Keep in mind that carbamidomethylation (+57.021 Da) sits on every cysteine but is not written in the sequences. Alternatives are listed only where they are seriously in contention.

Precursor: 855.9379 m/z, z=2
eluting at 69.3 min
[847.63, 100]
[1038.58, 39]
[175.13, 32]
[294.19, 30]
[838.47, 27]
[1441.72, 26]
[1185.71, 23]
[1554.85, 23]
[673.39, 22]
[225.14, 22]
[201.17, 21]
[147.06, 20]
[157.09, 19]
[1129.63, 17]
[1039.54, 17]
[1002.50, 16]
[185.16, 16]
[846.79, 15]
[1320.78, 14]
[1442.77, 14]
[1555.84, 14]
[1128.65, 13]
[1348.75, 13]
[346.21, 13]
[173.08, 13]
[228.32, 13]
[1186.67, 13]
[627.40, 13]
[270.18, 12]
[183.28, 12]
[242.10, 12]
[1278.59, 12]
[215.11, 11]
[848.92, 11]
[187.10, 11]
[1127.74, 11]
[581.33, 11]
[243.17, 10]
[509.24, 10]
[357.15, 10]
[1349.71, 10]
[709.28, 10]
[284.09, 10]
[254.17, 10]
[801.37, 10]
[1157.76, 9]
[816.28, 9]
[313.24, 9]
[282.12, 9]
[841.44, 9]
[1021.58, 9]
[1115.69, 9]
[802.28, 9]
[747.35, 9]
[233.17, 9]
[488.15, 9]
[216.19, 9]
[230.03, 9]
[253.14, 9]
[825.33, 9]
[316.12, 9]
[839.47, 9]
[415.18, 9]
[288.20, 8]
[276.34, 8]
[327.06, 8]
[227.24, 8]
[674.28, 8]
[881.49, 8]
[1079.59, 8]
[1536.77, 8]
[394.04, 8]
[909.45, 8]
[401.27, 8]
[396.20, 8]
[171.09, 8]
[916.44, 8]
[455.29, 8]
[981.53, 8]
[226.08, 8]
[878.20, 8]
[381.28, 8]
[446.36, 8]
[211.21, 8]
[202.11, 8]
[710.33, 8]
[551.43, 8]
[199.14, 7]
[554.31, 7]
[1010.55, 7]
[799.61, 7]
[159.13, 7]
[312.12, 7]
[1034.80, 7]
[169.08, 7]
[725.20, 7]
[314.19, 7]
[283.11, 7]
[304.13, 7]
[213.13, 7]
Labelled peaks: y1 at 175.13, y5 at 673.39, y8 at 1002.50, y9 at 1115.69, y10 at 1278.59, y11 at 1441.72, y12 at 1554.85, b2 at 270.18, b7 at 909.45, b7^2 at 455.29, b8 at 1038.58, b9 at 1185.71, b10 at 1348.75, b12 at 1536.77, y1-H2O at 157.09, y2-NH3 at 215.11, y3-NH3 at 346.21, y4-NH3 at 509.24, b2-NH3 at 253.14, b8-NH3 at 1021.58, a8 at 1010.55, a10 at 1320.78, y5 M+1 at 674.28, b8 M+1 at 1039.54, b9 M+1 at 1186.67, b10 M+1 at 1349.71, y11 M+1 at 1442.77, y12 M+1 at 1555.84
Top candidate: RIYYLSLEFYMGR - 99%
PTMs: none | Error: +0.8 ppm | Matched intensity: 34% | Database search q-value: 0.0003 | Precursor neutral mass: 1709.861 Da | Stretches of unproven order: S6-L7, M11-G12

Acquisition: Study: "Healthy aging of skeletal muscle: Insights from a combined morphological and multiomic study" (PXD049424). Sample organism: Homo sapiens. Conditions of this sample: material: skeletal muscle biopsy; clinical group: healthy (no neuromuscular disorder); extract: whole tissue protein lysate, tryptic digest. The digestion used trypsin. For these measurements the instrument was Orbitrap Fusion Lumos and fragmentation was done by HCD. Fragment tolerance: 0.5 m/z.